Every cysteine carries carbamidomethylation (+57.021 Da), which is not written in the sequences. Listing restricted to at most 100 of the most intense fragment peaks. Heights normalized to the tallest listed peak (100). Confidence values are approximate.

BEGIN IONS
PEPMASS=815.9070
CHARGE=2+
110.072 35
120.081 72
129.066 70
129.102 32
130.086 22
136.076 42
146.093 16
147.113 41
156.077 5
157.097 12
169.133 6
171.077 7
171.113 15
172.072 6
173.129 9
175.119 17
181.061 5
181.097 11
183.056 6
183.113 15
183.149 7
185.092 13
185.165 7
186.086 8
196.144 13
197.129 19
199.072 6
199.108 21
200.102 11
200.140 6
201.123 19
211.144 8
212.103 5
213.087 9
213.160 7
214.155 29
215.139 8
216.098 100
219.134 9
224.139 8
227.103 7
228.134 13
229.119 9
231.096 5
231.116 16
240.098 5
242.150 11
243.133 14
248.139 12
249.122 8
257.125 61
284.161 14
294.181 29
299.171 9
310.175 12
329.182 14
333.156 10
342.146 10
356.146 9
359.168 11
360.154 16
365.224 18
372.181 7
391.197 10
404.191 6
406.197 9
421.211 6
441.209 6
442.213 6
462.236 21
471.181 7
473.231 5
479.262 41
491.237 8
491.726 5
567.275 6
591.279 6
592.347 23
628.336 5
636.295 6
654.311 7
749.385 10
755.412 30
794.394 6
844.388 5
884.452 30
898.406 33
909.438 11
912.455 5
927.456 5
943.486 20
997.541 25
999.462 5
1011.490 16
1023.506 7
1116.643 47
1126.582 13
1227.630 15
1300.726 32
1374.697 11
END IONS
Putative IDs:
  GAQFTELEYLNAFK (prob. 0.99)
Precursor mass error: -2.7 ppm | Share of listed intensity explained: 41% | Backbone bonds with an ion: 12 of 13 | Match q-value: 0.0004 | Order not shown by the fragments: G1-A2
Ion assignments: 120.081 is immonium F; 129.066 is b2; 129.102 is y1-H2O; 130.086 is y1-NH3; 136.076 is immonium Y; 147.113 is y1; 240.098 is b3-NH3; 257.125 is b3; 294.181 is y2; 299.171 is internal-LNA; 333.156 is internal-NAF; 365.224 is y3; 391.197 is internal-YLN; 404.191 is b4; 406.197 is internal-LEY; 462.236 is y4-NH3; 479.262 is y4; 592.347 is y5; 755.412 is y6; 884.452 is y7; 997.541 is y8; 1126.582 is y9; 1227.630 is y10; 1374.697 is y11

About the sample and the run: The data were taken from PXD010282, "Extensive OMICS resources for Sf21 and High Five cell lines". Species in the dataset: Spodoptera frugiperda and Trichoplusia ni. Conditions of this sample: strain: Sf21; material: cells; extract: tryptic peptides, high pH reversed-phase prefractionated; method: MaxQuant Andromeda peak list, HCD FTMS. The enzyme used for digestion was trypsin. Note that fragments of known charge are reported as if singly charged.